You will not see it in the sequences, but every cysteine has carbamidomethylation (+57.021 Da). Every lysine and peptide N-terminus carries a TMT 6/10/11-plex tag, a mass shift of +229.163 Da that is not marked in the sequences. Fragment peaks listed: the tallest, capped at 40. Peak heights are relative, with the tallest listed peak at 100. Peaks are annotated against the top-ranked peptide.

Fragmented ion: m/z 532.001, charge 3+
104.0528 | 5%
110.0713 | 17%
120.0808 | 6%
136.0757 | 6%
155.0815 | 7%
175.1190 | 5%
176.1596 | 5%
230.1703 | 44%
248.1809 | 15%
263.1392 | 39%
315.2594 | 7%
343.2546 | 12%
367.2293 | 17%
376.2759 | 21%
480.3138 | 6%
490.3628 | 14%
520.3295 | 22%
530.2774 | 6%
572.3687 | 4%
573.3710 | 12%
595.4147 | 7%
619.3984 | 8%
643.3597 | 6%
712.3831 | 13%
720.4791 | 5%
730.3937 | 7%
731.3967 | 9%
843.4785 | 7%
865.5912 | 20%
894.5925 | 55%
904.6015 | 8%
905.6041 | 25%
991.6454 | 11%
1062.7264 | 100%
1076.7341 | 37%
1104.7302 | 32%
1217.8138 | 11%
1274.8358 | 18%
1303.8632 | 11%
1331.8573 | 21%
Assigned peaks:
m/z 263.1392: y2
m/z 367.2293: b1
m/z 480.3138: b2
m/z 894.5925: b4
m/z 991.6454: b5
m/z 1104.7302: b6
m/z 1217.8138: b7
m/z 1274.8358: b8
m/z 1331.8573: b9
m/z 1076.7341: a6
m/z 1303.8632: a9
m/z 110.0713: H immonium
m/z 120.0808: F immonium
m/z 230.1703: whole tag
Proposed peptides:
#1 HIGKPLLGGPF [0.99]
Modified residues: only the fixed ones | Formula: C71[13C]8H126N16[15N]2O16 | Explained intensity: 48% | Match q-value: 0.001 | Species: Homo sapiens | Observed mass: 1592.981 Da | Peptide ends: one end was not made by the enzyme

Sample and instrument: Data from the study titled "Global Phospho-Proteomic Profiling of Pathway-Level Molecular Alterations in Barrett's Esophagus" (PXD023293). Species of origin: Homo sapiens. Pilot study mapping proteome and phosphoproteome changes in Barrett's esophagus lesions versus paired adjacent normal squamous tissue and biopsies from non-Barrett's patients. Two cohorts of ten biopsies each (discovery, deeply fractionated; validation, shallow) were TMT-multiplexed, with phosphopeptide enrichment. The sample: material: esophageal biopsy; multiplexed: Barrett's esophagus, paired adjacent normal and non-Barrett's control biopsies. The proteins were cleaved with trypsin. The mass spectrometer used for acquisition was Q Exactive HF-X. Charge deconvolution was applied to those fragments whose charge was readable.